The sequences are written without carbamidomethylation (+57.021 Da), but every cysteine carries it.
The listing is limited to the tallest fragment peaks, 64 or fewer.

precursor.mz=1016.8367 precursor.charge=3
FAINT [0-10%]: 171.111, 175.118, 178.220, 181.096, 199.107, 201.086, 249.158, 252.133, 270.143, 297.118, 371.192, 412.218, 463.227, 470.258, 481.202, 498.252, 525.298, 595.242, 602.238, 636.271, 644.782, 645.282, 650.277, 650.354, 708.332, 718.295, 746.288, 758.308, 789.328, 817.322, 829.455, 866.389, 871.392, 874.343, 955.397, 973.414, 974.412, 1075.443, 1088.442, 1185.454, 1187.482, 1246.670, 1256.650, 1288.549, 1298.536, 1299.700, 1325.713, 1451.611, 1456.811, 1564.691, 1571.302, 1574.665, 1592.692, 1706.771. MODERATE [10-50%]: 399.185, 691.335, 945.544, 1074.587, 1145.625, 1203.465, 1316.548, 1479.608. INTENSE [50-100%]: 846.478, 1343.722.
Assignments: y1 175.118, y5 650.354, y7 846.478, y8 945.544, y9 1074.587, y10 1145.625, y11 1246.670, y12 1343.722, y13 1456.811, b6 746.288, b7 817.322, b8 874.343, b9 973.414, b10 1088.442, b11 1203.465, b11++ 602.238, b12 1316.548, b13 1479.608, b14 1592.692, y7-NH3 829.455, y12-H2O 1325.713, b3-H2O 297.118, b9-H2O 955.397, b11-H2O 1185.454, b12-H2O 1298.536, a6 718.295, a7 789.328, a12 1288.549, a13 1451.611, a14 1564.691, internal PT-CO 171.111, internal PT-H2O 181.096, internal PT 199.107, internal AE 201.086, internal PTA-H2O 252.133, internal PTA 270.143, internal PTAE 399.185, internal PVTN 412.218, internal PTAEV 498.252, internal PVTNL 525.298
Candidate: EGQMYHAGVDDLYLIPTAEVPVTNLFR
Probability correct: 0.99
Not ruled out: none
PTMs: none; Theoretical neutral mass: 3047.5063 Da; Error: -5.9 ppm; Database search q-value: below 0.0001; Source protein: Serine--tRNA ligase (Fjoh_0847, A5FLP7); Location: 217-243; Species: Flavobacterium johnsoniae; Precursor neutral mass: 3047.488 Da

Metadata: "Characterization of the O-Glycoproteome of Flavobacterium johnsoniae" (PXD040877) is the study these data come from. Material from Flavobacterium johnsoniae UW101 was analysed. The sample: strain: UW101; material: soluble fraction; extract: SDS-PAGE gel bands, trypsin digest. Proteins were subjected to digestion with trypsin. The instrument was Orbitrap Fusion Lumos.